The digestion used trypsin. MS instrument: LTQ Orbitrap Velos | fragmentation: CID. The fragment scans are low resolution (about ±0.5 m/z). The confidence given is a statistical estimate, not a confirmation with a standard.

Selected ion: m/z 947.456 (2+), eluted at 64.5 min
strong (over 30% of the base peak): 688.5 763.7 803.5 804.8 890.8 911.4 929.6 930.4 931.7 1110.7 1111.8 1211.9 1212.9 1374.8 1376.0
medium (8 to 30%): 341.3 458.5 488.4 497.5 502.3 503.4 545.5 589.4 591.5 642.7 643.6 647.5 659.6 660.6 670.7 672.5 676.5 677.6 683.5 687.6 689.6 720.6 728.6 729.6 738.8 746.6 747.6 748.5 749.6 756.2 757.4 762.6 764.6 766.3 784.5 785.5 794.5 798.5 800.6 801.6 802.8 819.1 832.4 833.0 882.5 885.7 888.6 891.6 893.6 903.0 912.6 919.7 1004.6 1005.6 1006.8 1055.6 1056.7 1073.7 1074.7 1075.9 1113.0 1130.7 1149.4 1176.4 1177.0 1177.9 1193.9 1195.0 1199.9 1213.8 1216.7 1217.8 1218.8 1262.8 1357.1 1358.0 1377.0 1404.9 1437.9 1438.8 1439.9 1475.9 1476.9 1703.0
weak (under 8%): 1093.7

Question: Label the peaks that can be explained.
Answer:
ion	m/z
y4	458.5
y5	545.5
y6	659.6
y7	746.6
y8	803.5
y9	890.8
y11	1110.7
y12	1211.9
y13	1374.8
y14	1475.9
b6	683.5
b7	784.5
b9	1004.6
y8-H2O	785.5
y11-NH3	1093.7
b5-H2O	502.3
b8-H2O	929.6
y6+i	660.6
y9+i	891.6
y11+i	1111.8
y12+i	1212.9
y13+i	1376.0
y14+i	1476.9

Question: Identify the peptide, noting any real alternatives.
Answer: MVSTTYTYGSGSNSGLLR
Reliability: secure, 99%

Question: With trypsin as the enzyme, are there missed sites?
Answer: The peptide contains none.

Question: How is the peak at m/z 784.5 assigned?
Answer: m/z 784.5 is identified as b7, representing the first 7 residues (MVSTTYT), charge 1+.